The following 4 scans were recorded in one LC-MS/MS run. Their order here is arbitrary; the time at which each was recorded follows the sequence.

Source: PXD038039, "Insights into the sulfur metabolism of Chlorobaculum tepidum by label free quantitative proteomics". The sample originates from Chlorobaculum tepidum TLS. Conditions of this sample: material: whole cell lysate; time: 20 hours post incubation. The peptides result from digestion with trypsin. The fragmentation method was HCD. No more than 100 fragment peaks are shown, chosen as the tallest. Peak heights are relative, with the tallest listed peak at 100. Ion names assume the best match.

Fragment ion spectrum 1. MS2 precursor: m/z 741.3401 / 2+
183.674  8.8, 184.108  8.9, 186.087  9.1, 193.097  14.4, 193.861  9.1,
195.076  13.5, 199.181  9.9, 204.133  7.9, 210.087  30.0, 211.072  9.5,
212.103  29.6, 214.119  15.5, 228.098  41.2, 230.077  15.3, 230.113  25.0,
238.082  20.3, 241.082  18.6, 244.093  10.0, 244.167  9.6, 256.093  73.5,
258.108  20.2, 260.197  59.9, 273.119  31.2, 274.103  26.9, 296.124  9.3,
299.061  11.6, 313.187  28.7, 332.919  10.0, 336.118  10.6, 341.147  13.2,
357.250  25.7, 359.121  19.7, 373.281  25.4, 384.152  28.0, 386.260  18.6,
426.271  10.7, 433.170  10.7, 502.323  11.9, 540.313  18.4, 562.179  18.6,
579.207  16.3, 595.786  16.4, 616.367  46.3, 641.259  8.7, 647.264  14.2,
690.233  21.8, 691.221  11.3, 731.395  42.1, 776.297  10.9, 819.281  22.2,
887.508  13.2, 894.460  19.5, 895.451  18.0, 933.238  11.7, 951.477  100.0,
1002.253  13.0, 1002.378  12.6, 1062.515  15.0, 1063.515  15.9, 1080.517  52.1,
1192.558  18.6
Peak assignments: y2 (260.197), y3 (373.281), y4 (502.323), y5 (616.367), y6 (731.395), y7 (894.460), y8 (951.477), y9 (1080.517), b3 (274.103), y9-H2O (1062.515), y10-H2O++ (595.786), b3-H2O (256.093), b4-H2O (384.152), internal TQ-H2O (212.103), internal DN (230.077), internal TQ (230.113), internal NE (244.093), internal QE (258.108), internal GYD (336.118), internal DNE (359.121), y9-H2O M+1 (1063.515)
Likeliest peptide: DGTQEGYDNEILK
Confidence: 0.99
Recorded at 78.9 min

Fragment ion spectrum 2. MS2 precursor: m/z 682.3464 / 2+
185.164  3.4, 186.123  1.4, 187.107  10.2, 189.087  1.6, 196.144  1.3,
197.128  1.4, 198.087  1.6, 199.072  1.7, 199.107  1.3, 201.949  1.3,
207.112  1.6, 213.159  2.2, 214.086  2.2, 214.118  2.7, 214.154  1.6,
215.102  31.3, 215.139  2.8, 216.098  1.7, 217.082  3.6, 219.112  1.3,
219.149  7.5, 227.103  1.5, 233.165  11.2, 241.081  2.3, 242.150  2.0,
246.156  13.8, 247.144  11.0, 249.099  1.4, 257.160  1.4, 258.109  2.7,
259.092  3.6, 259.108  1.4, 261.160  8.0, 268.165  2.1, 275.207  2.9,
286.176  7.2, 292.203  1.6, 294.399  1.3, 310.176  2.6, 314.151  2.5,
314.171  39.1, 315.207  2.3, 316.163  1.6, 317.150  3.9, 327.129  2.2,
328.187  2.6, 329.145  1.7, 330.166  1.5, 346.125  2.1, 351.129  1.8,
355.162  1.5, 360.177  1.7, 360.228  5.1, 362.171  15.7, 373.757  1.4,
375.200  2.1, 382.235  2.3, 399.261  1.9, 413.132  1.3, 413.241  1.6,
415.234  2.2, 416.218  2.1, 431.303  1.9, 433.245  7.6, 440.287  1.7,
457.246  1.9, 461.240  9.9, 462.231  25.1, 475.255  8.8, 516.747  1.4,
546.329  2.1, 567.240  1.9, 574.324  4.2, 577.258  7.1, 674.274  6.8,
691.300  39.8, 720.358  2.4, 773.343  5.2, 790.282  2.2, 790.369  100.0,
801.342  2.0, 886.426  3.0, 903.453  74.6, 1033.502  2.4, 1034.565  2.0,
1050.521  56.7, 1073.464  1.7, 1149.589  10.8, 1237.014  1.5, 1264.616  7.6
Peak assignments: y2 (246.156), y3 (375.200), y4 (462.231), y5 (577.258), y6 (691.300), y7 (790.369), y8 (903.453), y9 (1050.521), y10 (1149.589), y11 (1264.616), b2 (215.102), b3 (314.171), b4 (461.240), b5 (574.324), y6-NH3 (674.274), y7-NH3 (773.343), y8-NH3 (886.426), y9-NH3 (1033.502), a2 (187.107), a3 (286.176), a4 (433.245), a5 (546.329), internal IV-CO (185.164), internal VN-CO (186.123), internal SE-CO (189.087), internal SE-H2O (199.072), internal IV (213.159), internal VN (214.118), internal SE (217.082), internal VF-CO (219.149), internal FI-CO (233.165), internal VF (247.144), internal FI (261.160), internal VND (329.145), internal VFI (360.228), internal DVF (362.171), internal DVFI (475.255)
Likeliest peptide: VDVFIVNDSEAR
Confidence: 0.99
Recorded at 106.7 min

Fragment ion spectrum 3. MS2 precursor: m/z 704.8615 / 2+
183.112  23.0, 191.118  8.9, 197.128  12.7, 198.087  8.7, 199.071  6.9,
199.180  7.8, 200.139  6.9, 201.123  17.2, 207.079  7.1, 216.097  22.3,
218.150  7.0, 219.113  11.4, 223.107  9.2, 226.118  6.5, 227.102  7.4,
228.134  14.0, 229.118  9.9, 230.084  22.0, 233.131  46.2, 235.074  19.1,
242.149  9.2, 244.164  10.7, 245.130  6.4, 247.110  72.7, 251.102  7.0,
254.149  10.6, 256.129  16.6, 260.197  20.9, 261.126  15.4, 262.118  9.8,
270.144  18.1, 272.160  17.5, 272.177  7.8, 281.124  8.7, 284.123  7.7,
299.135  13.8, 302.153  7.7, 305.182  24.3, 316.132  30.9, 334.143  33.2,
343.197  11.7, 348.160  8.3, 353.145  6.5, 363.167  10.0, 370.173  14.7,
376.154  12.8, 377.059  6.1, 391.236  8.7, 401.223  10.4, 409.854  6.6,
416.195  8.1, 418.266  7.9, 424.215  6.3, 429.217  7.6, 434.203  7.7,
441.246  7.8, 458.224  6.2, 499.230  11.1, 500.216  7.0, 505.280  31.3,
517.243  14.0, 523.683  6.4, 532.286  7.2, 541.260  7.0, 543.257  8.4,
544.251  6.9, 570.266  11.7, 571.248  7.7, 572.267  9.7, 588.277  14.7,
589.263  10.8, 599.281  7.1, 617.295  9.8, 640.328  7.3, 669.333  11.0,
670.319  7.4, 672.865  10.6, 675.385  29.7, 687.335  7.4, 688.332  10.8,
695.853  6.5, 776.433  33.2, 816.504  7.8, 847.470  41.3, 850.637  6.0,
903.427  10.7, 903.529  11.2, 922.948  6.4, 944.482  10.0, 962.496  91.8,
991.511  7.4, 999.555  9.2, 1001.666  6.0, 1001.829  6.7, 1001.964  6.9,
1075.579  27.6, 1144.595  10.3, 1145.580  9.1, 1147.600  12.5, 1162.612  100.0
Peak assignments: y2 (260.197), y3 (391.236), y4 (505.280), y6 (675.385), y7 (776.433), y8 (847.470), y9 (962.496), y10 (1075.579), y11 (1162.612), b2 (247.110), b3 (334.143), y9-H2O (944.482), y11-H2O (1144.595), y11-NH3 (1145.580), b2-CH4SO (183.112), b3-CH4SO (270.144), b3-H2O (316.132), b4-H2O (429.217), precursor-CH4SO++ (672.865), precursor-H2O++ (695.853), internal LN-CO (200.139), internal SI (201.123), internal M(ox)S-CO (207.079), internal LN (228.134), internal ID (229.118), internal M(ox)S (235.074), internal ML (245.130), internal TGL-H2O (254.149), internal TGL (272.160), internal ATGL (343.197), internal M(ox)SI (348.160), internal GLNM (416.195)
Likeliest peptide: VM(ox)SIDATGLNMLK
Confidence: 0.99
Recorded at 117.9 min

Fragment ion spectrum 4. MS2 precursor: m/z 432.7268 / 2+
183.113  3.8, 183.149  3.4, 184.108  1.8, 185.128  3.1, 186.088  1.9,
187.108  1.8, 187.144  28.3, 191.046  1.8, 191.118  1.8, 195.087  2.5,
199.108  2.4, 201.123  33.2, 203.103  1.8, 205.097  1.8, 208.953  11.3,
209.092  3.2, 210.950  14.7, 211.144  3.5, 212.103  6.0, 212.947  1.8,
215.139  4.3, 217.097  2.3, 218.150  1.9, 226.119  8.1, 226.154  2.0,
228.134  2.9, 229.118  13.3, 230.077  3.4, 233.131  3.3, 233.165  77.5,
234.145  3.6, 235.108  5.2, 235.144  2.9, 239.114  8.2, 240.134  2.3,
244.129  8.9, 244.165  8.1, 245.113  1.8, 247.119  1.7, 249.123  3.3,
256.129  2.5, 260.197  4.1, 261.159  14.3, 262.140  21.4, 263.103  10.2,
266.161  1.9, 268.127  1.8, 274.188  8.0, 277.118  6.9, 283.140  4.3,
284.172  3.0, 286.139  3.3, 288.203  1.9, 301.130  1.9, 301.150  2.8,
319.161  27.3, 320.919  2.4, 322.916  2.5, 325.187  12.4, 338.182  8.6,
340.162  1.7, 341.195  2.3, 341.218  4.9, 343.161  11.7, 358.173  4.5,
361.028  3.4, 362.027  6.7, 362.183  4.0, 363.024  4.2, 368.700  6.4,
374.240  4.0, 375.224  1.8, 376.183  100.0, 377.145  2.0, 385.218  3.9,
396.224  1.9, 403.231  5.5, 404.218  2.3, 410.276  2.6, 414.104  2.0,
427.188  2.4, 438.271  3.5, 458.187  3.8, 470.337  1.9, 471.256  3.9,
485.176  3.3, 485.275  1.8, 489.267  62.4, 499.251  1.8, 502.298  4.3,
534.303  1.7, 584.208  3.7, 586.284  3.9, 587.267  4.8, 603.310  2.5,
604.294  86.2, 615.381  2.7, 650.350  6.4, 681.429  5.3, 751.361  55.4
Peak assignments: y2 (262.140), y3 (319.161), y6 (604.294), y7 (751.361), b2 (261.159), b3 (376.183), b4 (489.267), b6 (603.310), y2-H2O (244.129), y2-NH3 (245.113), y3-H2O (301.150), y6-H2O (586.284), y6-NH3 (587.267), b3-H2O (358.173), b4-H2O (471.256), a2 (233.165), internal DI-CO (201.123), internal IGG (228.134), internal DI (229.118), internal GGD (230.077), internal FD-CO (235.108), internal FD (263.103), internal DIG (286.139), internal DIGG (343.161)
Likeliest peptide: LFDIGGDK
Confidence: 0.99
Recorded at 91.9 min